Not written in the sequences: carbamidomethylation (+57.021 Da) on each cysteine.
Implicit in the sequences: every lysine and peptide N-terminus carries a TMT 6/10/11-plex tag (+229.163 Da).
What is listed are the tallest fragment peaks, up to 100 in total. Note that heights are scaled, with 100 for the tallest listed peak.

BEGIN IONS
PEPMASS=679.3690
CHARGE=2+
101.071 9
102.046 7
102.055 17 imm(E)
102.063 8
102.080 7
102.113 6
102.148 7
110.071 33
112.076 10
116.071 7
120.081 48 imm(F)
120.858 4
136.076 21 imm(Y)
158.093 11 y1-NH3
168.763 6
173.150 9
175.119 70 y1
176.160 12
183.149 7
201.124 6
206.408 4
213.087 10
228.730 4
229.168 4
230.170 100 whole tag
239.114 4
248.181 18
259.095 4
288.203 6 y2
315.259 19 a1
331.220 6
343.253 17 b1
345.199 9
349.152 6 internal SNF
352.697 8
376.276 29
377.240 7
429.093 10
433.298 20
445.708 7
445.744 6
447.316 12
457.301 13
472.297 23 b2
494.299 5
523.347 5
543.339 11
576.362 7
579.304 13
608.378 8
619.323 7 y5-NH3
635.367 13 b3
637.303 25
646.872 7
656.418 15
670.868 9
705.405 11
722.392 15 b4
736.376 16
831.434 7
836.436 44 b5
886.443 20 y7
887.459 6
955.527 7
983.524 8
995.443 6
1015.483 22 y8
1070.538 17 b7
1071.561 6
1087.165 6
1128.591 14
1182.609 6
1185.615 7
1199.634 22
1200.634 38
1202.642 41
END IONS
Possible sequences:
- LEYSNFSIR [very high, 99%]
Modified residues: only the fixed ones | Theoretical neutral mass: 1356.7241 Da | Intensity explained: 43% | Bonds covered: 7 of 8 | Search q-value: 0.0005 | Protein: Acylphosphatase-2 (Acyp2, P35745) | Protein's organism: Rattus norvegicus | Measured neutral mass: 1356.723 Da | Stretches of unproven order: F6-S7

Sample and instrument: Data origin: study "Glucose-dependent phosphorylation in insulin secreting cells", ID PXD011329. Source species: Rattus norvegicus. Sample conditions: strain: INS-1E; material: cell lysate; medium: Krebs-Ringer bicarbonate HEPES buffer; multiplexed conditions: high glucose 16.7 mM and low glucose 2.5 mM at 5, 30 and 60 min. Proteins were proteolysed with trypsin. Spectra were acquired on LTQ Orbitrap Elite.